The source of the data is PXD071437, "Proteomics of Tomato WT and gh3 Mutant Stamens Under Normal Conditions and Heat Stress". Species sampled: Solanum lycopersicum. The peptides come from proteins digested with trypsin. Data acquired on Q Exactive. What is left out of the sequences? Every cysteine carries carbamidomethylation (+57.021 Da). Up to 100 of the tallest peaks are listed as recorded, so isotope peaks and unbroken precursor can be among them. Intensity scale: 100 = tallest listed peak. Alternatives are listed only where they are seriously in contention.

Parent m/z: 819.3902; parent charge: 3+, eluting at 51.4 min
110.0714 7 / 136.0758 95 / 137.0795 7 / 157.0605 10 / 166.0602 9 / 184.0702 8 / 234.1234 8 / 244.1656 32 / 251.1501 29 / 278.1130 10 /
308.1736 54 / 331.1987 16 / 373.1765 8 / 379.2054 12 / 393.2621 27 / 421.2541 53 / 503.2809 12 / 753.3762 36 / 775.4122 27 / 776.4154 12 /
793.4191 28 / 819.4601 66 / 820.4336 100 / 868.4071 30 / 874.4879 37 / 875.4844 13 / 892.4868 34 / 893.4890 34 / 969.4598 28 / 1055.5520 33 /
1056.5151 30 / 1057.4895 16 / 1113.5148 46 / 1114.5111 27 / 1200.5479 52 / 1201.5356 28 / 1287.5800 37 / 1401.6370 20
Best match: IHGLPTSSVYNSSGSTDSYTASPK
Conf.: high, 99%
Modified residues: none
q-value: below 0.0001
Peak labels:
ion	m/z
Imm-H	110.0714
Imm-Y	136.0758
Imm-Y M+1	137.0795
y2	244.1656
b2	251.1501
YN internal	278.1130
b3	308.1736
y3	331.1987
a4	393.2621
b4	421.2541
y5	503.2809
y7	753.3762
b8-H2O	775.4122
b8-H2O M+1	776.4154
b8	793.4191
y8	868.4071
b9-H2O	874.4879
b9-H2O M+1	875.4844
b9	892.4868
b9 M+1	893.4890
y9	969.4598
b10	1055.5520
y11	1113.5148
y11 M+1	1114.5111
y12	1200.5479
y13	1287.5800
y14	1401.6370